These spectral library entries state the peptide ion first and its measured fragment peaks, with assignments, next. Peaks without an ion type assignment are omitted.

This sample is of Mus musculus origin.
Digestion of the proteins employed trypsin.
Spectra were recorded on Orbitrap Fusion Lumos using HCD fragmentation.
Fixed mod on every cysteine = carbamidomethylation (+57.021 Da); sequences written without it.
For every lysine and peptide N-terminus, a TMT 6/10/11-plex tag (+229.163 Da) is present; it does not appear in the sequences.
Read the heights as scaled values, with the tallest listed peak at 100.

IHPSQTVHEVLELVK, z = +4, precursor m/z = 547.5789
230.1701 28 cleaved tag
243.1338 9 LE internal
267.1087 10 HE internal
315.2594 11 a1+
343.2543 29 b1+
376.2758 100 y1+
377.2154 22 b8+++
420.2299 31 b9+++
420.5642 36 b9+++ isotope
438.2507 48 b6-H2O++
447.2559 26 b6++
452.3183 11 a2+
475.3444 88 y2+
480.3133 70 b2+
487.7848 20 b7-H2O++
496.7902 15 b7++
565.3197 32 b8++
565.8211 34 b8++ isotope
588.4283 47 y3+
629.8408 45 b9++
630.3422 62 b9++ isotope
679.3754 17 b10++
699.4600 11 y4-H2O+
717.4708 38 y4+
830.5547 23 y5+
893.5038 11 b6+
992.5721 35 b7+
Match confidence: confident